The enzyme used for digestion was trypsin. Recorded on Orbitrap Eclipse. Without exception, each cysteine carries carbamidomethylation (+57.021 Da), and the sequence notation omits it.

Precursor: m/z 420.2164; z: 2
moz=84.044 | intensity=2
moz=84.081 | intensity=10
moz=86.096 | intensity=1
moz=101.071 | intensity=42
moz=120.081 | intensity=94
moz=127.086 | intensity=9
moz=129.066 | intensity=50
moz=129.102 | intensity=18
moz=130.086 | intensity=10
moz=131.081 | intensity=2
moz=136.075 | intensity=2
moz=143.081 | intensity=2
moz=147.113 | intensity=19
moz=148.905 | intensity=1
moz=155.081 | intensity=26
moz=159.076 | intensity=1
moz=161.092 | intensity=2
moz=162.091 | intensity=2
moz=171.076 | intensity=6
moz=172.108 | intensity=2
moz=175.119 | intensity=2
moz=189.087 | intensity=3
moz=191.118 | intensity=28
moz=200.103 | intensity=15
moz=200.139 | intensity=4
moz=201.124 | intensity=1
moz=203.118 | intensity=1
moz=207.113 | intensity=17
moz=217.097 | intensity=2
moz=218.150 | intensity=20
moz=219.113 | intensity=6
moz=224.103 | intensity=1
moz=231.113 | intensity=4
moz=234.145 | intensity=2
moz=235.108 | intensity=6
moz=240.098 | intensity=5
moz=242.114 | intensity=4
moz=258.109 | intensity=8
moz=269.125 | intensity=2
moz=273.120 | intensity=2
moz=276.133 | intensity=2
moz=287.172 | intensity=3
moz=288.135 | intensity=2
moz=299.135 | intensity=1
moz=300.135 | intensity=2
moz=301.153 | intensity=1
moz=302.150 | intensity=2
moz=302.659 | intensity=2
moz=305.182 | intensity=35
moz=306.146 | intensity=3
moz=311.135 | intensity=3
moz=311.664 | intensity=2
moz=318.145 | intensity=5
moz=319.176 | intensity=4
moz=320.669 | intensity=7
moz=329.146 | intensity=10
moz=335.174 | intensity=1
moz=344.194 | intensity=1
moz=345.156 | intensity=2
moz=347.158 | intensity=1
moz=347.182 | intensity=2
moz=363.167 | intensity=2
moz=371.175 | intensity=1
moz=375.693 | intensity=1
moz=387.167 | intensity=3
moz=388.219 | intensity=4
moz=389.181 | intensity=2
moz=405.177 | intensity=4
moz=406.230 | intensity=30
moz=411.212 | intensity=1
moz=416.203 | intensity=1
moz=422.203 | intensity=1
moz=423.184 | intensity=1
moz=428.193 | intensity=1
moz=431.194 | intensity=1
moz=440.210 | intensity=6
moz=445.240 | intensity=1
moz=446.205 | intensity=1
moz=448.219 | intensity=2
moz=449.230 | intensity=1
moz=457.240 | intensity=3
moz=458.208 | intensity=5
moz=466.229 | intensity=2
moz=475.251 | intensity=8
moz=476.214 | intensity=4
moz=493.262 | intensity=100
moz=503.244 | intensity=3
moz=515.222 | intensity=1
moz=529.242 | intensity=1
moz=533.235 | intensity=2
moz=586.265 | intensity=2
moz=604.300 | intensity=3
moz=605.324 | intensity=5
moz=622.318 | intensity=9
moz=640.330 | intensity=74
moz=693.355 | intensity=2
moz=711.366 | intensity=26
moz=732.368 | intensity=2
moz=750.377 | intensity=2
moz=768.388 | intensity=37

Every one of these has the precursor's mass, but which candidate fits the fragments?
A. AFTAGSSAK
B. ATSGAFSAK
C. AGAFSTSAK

C, peptide AGAFSTSAK. Matched b and y ions: 7 for A, 4 for B and 11 for C.

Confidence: almost certain
Assigned peaks: y(5) 493.262; Imm-F 120.081; y(6) 640.330; b(2) 129.066; a(2) 101.071; y(8) 768.388; y(3) 305.182; y(4) 406.230; int. AF-28 191.118; y(7) 711.366; y(2) 218.150; y(1) 147.113; y(1)-18 129.102; int. FS-28 207.113; b(3) 200.103; Imm-K-17 84.081; y(1)-17 130.086; y(6)-18 622.318; y(5)-18 475.251; y(6)^2 320.669; int. ST-18 171.076; int. FS 235.108; int. AF 219.113; y(2)-18 200.139; y(4)-18 388.219; int. ST 189.087; int. AFS 306.146; y(3)-18 287.172; y(8)-18 750.377; int. GAF 276.133; y(7)-18 693.355; int. FS-18 217.097; int. AFS-18 288.135; y(6)-18^2 311.664; int. ST-28 161.092; int. GAFS 363.167; y(7)-18^2 347.182; a(3) 172.108; int. SA-28 131.081; int. SA 159.076; int. STSA 347.158; y(8)-18^2 375.693; int. FSTS 423.184; p-18^2 411.212; y(2)-17 201.124